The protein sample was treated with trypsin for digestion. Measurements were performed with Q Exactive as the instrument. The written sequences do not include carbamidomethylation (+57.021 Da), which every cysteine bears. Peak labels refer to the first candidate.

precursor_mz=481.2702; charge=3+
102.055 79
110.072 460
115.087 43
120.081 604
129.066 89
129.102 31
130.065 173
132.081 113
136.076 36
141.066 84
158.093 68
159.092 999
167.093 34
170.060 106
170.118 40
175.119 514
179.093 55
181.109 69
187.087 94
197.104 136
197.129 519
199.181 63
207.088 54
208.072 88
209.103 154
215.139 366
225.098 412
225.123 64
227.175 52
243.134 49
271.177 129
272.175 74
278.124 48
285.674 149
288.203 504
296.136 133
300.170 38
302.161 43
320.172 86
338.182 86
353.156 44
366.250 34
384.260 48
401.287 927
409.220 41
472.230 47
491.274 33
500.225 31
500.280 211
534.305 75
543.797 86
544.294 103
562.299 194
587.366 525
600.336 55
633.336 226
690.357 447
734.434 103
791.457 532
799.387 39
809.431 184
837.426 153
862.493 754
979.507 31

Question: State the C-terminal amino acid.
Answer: R = arginine.

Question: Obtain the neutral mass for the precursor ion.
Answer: Multiplying (m/z − 1.00728) by 3 gives a neutral mass of 1440.789 Da.

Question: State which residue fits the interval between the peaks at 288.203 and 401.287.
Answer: Between the peaks lies a gap of 113.084, matching leucine or isoleucine (L/I), for which the residue mass is 113.084.

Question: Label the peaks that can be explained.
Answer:
a1 102.055
imm. H 110.072
imm. F 120.081
AG internal 129.066
y1-NH3 158.093
imm. W 159.092
y1 175.119
HA-CO internal 181.109
SH-CO internal 197.104
LL-CO internal 199.181
SH-H2O internal 207.088
HA internal 209.103
a2 215.139
SH internal 225.098
b2-H2O 225.123
LL internal 227.175
b2 243.134
y2-NH3 271.177
WL-CO internal 272.175
SHA-H2O internal 278.124
y4-NH3^2+ 285.674
y2 288.203
SHA internal 296.136
WL internal 300.170
LSH-H2O internal 320.172
LSH internal 338.182
SHAG internal 353.156
y3-NH3 384.260
y3 401.287
LSHA internal 409.220
y8^2+ 500.280
y9^2+ 543.797
y9^2+ 13C 544.294
b5-H2O 562.299
y4 587.366
y10^2+ 600.336
b6-H2O 633.336
b7-H2O 690.357
y5 734.434
y6 791.457
b8-H2O 837.426
y7 862.493

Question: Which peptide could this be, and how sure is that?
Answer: ELLSHAGFWLLR
Posterior probability: 99%

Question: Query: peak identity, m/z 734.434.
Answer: m/z 734.434 is identified as y5, representing the last 5 residues (FWLLR), charge 1+.

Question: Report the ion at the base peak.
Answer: The peak at m/z 159.092 is assigned to imm. W, which represents the immonium ion of tryptophan.